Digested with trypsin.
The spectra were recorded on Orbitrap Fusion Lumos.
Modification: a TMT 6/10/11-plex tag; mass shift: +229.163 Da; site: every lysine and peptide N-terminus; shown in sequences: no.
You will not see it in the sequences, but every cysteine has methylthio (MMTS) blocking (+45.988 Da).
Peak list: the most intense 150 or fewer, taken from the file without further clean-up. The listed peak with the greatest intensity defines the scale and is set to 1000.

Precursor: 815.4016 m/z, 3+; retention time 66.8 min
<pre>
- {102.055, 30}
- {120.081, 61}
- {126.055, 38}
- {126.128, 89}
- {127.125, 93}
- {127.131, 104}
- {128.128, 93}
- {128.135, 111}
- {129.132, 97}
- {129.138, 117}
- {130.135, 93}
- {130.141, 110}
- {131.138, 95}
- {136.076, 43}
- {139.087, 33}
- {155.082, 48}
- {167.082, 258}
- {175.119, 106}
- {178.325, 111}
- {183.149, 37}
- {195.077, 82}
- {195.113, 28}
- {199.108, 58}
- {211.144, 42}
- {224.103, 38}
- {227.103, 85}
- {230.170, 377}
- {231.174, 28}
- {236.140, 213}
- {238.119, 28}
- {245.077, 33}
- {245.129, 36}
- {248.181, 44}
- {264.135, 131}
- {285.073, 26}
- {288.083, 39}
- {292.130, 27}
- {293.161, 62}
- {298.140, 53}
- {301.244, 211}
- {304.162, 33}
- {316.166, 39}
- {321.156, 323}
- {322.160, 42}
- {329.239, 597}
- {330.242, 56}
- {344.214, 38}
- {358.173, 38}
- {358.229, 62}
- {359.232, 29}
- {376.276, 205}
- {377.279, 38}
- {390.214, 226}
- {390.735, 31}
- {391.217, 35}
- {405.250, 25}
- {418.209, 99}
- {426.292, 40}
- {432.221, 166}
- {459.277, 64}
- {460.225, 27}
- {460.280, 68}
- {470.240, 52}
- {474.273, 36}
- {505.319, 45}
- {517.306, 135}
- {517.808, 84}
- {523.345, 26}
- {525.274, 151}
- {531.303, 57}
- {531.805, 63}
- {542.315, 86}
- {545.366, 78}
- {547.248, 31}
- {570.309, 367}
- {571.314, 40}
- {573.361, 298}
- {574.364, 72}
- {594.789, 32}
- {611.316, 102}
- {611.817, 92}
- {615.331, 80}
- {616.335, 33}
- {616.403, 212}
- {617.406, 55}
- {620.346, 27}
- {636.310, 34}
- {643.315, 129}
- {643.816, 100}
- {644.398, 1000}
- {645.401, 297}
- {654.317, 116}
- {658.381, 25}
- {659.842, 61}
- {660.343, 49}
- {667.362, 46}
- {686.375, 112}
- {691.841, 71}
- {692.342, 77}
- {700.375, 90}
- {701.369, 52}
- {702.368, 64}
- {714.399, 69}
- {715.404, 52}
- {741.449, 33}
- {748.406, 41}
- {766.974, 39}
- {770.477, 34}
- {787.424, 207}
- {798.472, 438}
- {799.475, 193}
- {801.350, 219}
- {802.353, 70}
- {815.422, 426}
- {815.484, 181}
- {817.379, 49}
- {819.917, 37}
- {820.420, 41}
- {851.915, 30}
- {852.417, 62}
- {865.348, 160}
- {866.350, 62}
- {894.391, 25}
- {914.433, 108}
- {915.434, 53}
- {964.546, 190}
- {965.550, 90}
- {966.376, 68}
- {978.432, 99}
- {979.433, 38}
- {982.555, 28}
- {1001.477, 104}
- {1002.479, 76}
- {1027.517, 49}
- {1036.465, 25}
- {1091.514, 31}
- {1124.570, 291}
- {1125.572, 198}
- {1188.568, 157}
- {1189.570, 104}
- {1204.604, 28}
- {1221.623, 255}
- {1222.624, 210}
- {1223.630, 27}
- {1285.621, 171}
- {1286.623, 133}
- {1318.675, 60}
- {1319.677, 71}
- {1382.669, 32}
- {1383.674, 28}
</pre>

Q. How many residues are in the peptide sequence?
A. The peptide is 20 residues long.

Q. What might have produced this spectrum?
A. VPFAPGPS[Phospho]PPPLLGNM[Oxidation]DQER
Probability correct: 99%

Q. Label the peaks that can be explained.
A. 644.398 b4, 329.239 b1, 798.472 b6, 230.170 whole tag, 573.361 b3, 645.401 b4 iso1, 1124.570 y10-64, 1221.623 y11-64, 801.350 y7-64, 616.403 a4, 301.244 a1, 1222.624 y11-64 iso1, 1125.572 y10-64 iso1, 799.475 b6 iso1, 964.546 b8-98, 1285.621 y11, 432.221 y3, 865.348 y7, 1188.568 y10, 1286.623 y11 iso1, 643.315 y11^2+, 129.138 reporter, 128.135 reporter, 130.141 reporter, 914.433 y8-64, 175.119 y1, 127.131 reporter, 1189.570 y10 iso1, 611.316 y11-64^2+, 643.816 y11^2+ iso1, 978.432 y8, 129.132 reporter, 131.138 reporter, 128.128 reporter, 130.135 reporter, 127.125 reporter, 611.817 y11-64^2+ iso1, 965.550 b8-98 iso1, 126.128 reporter, 545.366 a3, 692.342 y12^2+ iso1, 574.364 b3 iso1, 1319.677 y12-64 iso1, 691.841 y12^2+, 802.353 y7-64 iso1, 852.417 y16-98^2+ iso1, 866.350 y7 iso1, 659.842 y12-64^2+, 120.081 immonium F, 1318.675 y12-64, 330.242 b1 iso1, 617.406 a4 iso1, 915.434 y8-64 iso1, 470.240 PFAPG internal, 1027.517 y9-64, 660.343 y12-64^2+ iso1, 426.292 b2, 316.166 PFA internal, 979.433 y8 iso1, 770.477 a6, 741.449 b5, 304.162 y2, 1382.669 y12, 594.789 y10^2+, 547.248 y4, 1091.514 y9, 851.915 y16-98^2+, 102.055 immonium E, 231.174 whole tag iso1, 1383.674 y12 iso1, 1223.630 y11-64 iso2, 405.250 PPPL internal